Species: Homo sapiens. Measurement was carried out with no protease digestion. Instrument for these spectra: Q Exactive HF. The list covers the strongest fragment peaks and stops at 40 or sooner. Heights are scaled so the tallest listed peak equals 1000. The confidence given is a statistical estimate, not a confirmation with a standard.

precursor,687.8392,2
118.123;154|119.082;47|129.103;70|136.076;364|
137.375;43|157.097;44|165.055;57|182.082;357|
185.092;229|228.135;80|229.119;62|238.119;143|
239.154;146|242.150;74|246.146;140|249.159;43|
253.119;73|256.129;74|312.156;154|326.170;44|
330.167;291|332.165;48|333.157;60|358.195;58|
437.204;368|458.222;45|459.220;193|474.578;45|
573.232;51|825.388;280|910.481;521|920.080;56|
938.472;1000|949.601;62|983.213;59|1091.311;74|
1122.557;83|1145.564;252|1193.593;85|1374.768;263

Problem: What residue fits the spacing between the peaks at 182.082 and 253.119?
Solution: Taking the difference yields 71.037, in agreement with alanine (A), residue mass 71.037.

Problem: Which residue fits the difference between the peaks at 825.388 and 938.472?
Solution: The two peaks differ by 113.084; this matches leucine or isoleucine (L/I), residue mass 113.084.

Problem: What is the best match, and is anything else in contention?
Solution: TQYERFIPSAY
Match confidence: 99%

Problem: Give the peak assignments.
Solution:
136.076: Imm-Y
157.097: int(PS-28)
182.082: y1
185.092: int(PS)
238.119: int(PSA-18)
253.119: y2
256.129: int(PSA)
437.204: y4
825.388: b6
910.481: a7
938.472: b7
1122.557: b9
1145.564: y9
1193.593: b10

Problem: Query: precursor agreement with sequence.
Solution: We calculate m/z 687.8381, so the error is +1.7 ppm.

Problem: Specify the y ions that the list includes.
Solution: y1, y2, y4 and y9.

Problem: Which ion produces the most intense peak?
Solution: It is b7 at m/z 938.472: the first 7 residues (TQYERFI), charge 1+.

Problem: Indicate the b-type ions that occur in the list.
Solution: b6, b7, b9 and b10.